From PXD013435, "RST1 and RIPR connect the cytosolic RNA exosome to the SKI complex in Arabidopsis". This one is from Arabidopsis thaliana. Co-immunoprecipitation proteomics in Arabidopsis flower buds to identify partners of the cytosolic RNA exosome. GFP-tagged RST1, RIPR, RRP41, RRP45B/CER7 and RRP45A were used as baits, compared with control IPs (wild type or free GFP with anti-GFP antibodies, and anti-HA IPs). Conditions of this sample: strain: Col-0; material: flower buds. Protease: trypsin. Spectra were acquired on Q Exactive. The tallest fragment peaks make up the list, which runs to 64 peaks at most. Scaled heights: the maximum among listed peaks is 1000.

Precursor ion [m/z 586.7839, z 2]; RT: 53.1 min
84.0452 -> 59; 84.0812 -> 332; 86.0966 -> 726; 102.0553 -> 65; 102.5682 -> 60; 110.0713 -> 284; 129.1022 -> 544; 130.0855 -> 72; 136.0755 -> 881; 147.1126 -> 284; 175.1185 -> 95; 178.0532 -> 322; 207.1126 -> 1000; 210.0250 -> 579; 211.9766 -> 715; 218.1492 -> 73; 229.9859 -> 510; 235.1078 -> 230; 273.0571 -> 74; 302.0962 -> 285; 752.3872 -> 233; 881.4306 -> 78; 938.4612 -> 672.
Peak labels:
147.1126	y1
218.1492	y2
752.3872	y7
881.4306	y8
938.4612	y9
235.1078	b2
129.1022	y1-H2O
130.0855	y1-NH3
207.1126	a2
84.0452	E-H2O immonium
84.0812	K-NH3 immonium
102.0553	E immonium
136.0755	Y immonium
Ranking:
1. AYGESYNAVAK (prob. 0.99)
PTMs: none
Formula: C52H77N13O18
Theoretical neutral mass: 1171.5510 Da
Bonds covered: 5 of 10
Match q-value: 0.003
Measured neutral mass: 1171.553 Da
Order not shown by the fragments: A1-Y2, S5-V9